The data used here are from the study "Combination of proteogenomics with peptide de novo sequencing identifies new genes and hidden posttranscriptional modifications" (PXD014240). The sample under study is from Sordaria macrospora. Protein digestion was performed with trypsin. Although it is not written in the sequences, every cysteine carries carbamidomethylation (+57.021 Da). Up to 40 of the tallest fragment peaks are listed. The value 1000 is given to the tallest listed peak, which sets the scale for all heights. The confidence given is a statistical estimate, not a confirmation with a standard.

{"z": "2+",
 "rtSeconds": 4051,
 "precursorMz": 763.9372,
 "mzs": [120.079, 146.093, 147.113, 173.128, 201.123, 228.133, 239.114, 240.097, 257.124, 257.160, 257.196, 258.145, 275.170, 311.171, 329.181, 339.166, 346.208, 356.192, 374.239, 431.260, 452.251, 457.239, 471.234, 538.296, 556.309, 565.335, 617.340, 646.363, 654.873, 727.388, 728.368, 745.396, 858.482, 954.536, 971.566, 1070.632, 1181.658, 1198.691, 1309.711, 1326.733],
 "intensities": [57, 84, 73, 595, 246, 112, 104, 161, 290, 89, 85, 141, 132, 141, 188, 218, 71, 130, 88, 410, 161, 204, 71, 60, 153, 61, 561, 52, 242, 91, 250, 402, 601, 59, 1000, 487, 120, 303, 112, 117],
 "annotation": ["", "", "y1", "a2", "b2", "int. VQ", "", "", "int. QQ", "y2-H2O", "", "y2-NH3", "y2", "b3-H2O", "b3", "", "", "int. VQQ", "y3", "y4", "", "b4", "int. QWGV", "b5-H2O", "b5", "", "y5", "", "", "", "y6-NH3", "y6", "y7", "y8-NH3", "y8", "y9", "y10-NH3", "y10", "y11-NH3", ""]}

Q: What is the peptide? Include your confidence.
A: {"TVQQVLLQWGVQK": "99%"}

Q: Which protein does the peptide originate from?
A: NADP-dependent oxidoreductase domain-containing protein (SMACR_01090, A0A8S8ZGU4), residues 252 to 264.

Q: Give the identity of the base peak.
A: m/z 971.566 is due to y8, that is, the last 8 residues (LLQWGVQK), charge 1+.

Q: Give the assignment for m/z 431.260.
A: The m/z 431.260 peak is y4, meaning the last 4 residues (GVQK), charge 1+.